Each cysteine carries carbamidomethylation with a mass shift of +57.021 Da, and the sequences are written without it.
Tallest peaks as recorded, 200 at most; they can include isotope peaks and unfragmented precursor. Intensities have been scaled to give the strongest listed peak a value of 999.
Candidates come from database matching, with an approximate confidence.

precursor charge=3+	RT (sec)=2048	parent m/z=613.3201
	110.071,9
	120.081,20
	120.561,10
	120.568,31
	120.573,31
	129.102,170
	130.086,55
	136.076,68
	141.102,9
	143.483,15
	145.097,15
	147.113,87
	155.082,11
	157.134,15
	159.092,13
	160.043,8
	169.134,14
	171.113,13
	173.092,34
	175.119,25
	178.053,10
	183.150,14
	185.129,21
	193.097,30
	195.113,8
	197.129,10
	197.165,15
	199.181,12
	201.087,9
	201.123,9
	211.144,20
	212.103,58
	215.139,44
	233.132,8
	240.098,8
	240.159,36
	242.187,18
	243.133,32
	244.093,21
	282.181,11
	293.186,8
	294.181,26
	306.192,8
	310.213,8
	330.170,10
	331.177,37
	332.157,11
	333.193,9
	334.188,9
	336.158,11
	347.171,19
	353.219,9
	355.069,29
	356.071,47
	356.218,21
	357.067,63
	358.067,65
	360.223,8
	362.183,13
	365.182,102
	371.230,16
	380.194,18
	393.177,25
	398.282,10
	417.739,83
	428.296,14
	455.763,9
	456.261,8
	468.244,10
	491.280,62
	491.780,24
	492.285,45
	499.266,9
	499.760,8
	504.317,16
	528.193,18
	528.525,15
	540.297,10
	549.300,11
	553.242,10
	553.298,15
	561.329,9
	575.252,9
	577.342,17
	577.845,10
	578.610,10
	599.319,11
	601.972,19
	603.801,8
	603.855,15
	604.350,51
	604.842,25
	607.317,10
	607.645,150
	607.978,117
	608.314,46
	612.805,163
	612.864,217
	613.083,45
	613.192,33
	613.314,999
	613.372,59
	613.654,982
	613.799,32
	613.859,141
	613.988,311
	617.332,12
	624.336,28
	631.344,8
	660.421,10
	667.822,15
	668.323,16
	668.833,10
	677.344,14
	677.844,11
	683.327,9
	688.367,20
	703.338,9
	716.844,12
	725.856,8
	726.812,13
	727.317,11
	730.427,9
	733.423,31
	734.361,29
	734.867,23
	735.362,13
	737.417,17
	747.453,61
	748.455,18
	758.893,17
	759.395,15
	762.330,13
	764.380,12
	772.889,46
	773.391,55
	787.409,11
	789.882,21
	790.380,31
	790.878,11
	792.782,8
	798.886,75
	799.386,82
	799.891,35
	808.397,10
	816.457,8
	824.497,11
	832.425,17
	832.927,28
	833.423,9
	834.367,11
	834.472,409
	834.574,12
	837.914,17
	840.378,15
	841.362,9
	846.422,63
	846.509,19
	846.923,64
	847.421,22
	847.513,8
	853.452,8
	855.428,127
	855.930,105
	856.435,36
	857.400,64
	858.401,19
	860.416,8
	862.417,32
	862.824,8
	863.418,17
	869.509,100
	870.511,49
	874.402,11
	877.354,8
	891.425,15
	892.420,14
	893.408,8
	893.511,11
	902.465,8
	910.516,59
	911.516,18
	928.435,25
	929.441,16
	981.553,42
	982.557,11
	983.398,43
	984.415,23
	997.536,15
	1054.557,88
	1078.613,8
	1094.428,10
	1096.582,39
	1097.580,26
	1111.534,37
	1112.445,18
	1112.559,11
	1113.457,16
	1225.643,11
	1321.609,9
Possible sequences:
1. KLENEQDAYSRPLFK - confident, 99%
Modifications: none | Elemental formula: C82H128N22O26 | Cleavages seen: 12 of 14 | Cleavage: one end was not made by the enzyme | Order taken from the database: E5-Q6, P12-L13
Peaks accounted for:
- y1-H2O, 129.10
- precursor-NH3(3+), 607.65
- y14(2+), 855.43
- precursor-NH3(3+)+i, 607.98
- y14(2+)+i, 855.93
- y1, 147.11
- y13(2+)+i, 799.39
- y13(2+), 798.89
- Imm-Y, 136.08
- b14(2+)+i, 846.92
- b7, 857.40
- b14(2+), 846.42
- y8(2+), 491.28
- y6, 747.45
- y7, 910.52
- y1-NH3, 130.09
- b13(2+)+i, 773.39
- precursor-NH3(3+)+2i, 608.31
- b13(2+), 772.89
- y8, 981.55
- y9, 1096.58
- y14(2+)+2i, 856.44
- y13(2+)+2i, 799.89
- y13-NH3(2+), 790.38
- y12(2+), 734.36
- y2, 294.18
- y9+i, 1097.58
- b8, 928.44
- y8(2+)+i, 491.78
- y12(2+)+i, 734.87
- b14(2+)+2i, 847.42
- y13-H2O(2+), 789.88
- Imm-F, 120.08
- b7+i, 858.40
- y7+i, 911.52
- y6+i, 748.46
- b2, 242.19
- b14-NH3(2+), 837.91
- b11(2+)+i, 668.32
- y4, 504.32
- b8+i, 929.44
- b3, 371.23
- b7-NH3, 840.38
- b11(2+), 667.82
- y11(2+), 677.34
- y12(2+)+2i, 735.36
- b13-NH3(2+), 764.38
- y13-NH3(2+)+i, 790.88
- y8+i, 982.56
- y11(2+)+i, 677.84
- precursor-H2O(3+), 607.32
- b4-NH3, 468.24
- y5, 660.42
- y7(2+), 455.76
- b3-H2O, 353.22
- y6-NH3, 730.43
- y7(2+)+i, 456.26
- y12-NH3(2+), 725.86

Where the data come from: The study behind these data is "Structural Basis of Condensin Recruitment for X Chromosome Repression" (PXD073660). Organism of origin: Caenorhabditis elegans. Sample conditions: treatment: BS3 cross-linking; dose: 0.5 mM BS3; extract: in-gel trypsin digest of cross-linked bands. The digesting enzyme was trypsin. Measured on Orbitrap Ascend.